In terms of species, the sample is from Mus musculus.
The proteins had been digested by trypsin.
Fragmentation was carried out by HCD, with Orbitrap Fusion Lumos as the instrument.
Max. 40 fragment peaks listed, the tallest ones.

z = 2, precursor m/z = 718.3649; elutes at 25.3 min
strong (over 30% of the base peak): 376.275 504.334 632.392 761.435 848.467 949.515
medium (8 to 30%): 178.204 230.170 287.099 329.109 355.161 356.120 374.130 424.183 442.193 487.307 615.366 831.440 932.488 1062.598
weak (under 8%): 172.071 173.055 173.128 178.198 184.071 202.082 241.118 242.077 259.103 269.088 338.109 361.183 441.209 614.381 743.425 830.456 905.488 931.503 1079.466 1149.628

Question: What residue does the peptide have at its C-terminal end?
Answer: Lysine [K].

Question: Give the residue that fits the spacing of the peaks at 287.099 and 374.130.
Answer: The distance between the peaks is 87.031, which fits the residue mass of serine (S), 87.032.

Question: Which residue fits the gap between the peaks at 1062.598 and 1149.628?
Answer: Subtraction gives 87.030, which matches the residue mass of serine (S) (87.032).

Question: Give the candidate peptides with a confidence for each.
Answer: DGNSLTSEQQK[TMT6plex]
Confidence in the match: very high
Runners-up: none found

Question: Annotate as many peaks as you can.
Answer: int GN at 172.071, b2 at 173.055, int NS-H2O at 184.071, int NS at 202.082, whole tag at 230.170, a3 at 259.103, b3-H2O at 269.088, b3 at 287.099, b4-H2O at 356.120, b4 at 374.130, y1 at 376.275, y2-NH3 at 487.307, y2 at 504.334, y3-H2O at 614.381, y3-NH3 at 615.366, y3 at 632.392, y4-H2O at 743.425, y4 at 761.435, y5-H2O at 830.456, y5-NH3 at 831.440, y5 at 848.467, y6-H2O at 931.503, y6-NH3 at 932.488, y6 at 949.515, y7 at 1062.598, y8 at 1149.628

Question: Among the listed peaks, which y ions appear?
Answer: y1, y2, y3, y4, y5, y6, y7 and y8.

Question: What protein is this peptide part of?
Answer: Lysophospholipid acyltransferase 5 (Lpcat3, Q91V01), residues 165 to 175.

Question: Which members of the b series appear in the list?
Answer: b2, b3 and b4.